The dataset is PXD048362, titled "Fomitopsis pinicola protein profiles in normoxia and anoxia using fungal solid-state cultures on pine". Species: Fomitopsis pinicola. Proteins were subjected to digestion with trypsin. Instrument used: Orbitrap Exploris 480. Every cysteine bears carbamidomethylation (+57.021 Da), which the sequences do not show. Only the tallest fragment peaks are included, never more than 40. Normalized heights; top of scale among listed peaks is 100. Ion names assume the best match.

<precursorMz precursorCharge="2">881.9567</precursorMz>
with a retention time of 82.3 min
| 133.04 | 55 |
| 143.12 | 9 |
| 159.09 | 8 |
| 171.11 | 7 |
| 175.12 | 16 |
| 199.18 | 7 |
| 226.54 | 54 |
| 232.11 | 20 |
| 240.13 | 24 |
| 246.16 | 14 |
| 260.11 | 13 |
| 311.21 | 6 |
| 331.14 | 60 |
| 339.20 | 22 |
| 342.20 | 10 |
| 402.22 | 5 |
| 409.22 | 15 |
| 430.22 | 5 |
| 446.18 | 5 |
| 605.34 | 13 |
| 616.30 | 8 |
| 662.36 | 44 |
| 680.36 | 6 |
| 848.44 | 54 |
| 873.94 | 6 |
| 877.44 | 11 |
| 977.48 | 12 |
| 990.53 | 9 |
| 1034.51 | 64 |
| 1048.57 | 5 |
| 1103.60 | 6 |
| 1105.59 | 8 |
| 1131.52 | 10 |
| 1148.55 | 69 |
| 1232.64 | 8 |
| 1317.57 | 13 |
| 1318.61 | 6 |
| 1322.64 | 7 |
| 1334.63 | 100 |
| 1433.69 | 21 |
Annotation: y(6) at 680.36, y(10) at 1048.57, y(11) at 1105.59, y(13) at 1322.64, b(3) at 342.20, a(2) at 199.18, Imm-C(cam) at 133.04
Best candidate: ILDVGCGPGTISIDFAK
Est. probability: 0.90
Calculated mass: 1761.8971 Da | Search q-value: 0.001 | Observed mass: 1761.899 Da | Order not fixed by the main ion series: I1-D3, G5-C6, P8-I11, S12-K17
Probably co-isolated: GLCVWNGEWGPVYAR, 2+, precursor 882.42. Ions: b(2) at 171.11, y(1) at 175.12, y(2) at 246.16, b(3) at 331.14, y(3) at 409.22, y(5) at 605.34, b(5) at 616.30, y(6) at 662.36, y(7) at 848.44, y(8) at 977.48, y(9) at 1034.51, y(10) at 1148.55, y(11) at 1334.63, y(12) at 1433.69